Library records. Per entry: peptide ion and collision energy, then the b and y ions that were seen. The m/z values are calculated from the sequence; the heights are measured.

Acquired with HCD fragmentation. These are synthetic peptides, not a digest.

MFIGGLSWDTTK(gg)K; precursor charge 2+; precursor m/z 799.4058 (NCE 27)
1206.611 100.00 = y_10+
279.116 83.01 = b_2+
979.484 66.99 = y_7+
660.351 62.01 = y_11++
1149.590 31.01 = y_9+
1319.695 31.01 = y_11+
892.452 30.00 = y_6+
591.346 22.00 = y_4+
706.359 20.00 = b_7+
1092.568 17.00 = y_8+
392.200 15.00 = b_3+
603.809 14.00 = y_10++
506.243 12.00 = b_5+
733.886 12.00 = y_12++
389.251 10.00 = y_2+
147.113 9.00 = y_1+
619.327 8.00 = b_6+
490.298 7.00 = y_3+
575.299 5.00 = y_9++
449.222 4.00 = b_4+
1466.764 4.00 = y_12+

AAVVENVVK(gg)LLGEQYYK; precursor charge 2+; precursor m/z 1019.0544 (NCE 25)
787.362 100.00 = y_6+
1354.737 56.98 = y_10+
1013.530 54.00 = y_8+
683.372 50.98 = b_7+
1255.668 50.00 = y_9+
900.446 49.00 = y_7+
1250.747 32.01 = b_11+
898.483 26.00 = y_14++
242.150 22.00 = b_3+
584.304 22.00 = b_6+
782.441 22.00 = b_8+
1024.579 20.00 = b_9+
1567.848 18.99 = y_12+
601.298 17.00 = y_4+
848.949 17.00 = y_13++
1137.663 16.00 = b_10+
310.176 15.00 = y_2+
473.239 15.00 = y_3+
341.218 14.00 = b_4+
1696.891 14.00 = y_13+
470.261 12.00 = b_5+
730.341 12.00 = y_5+
948.017 11.00 = y_15++
1453.805 11.00 = y_11+
784.428 9.00 = y_12++
1436.811 7.00 = b_13+
147.113 6.00 = y_1+
1307.768 5.00 = b_12+
1564.869 5.00 = b_14+
1795.959 4.00 = y_14+
1727.933 3.00 = b_15+
569.335 2.00 = b_10++
677.872 2.00 = y_10++
727.406 2.00 = y_11++
782.938 2.00 = b_14++
864.470 2.00 = b_15++
983.536 2.00 = y_16++

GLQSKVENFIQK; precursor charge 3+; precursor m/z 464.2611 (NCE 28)
610.835 100.00 = y_10++
546.806 96.78 = y_9++
171.113 77.44 = b_2+
877.478 51.61 = y_7+
147.113 48.39 = y_1+
778.409 48.39 = y_6+
275.171 45.17 = y_2+
388.255 32.25 = y_3+
649.367 32.25 = y_5+
503.290 22.58 = y_8++
535.324 22.58 = y_4+
299.171 12.90 = b_3+
1005.573 9.68 = y_8+
613.367 6.45 = b_6+
386.203 3.23 = b_4+
856.452 3.23 = b_8+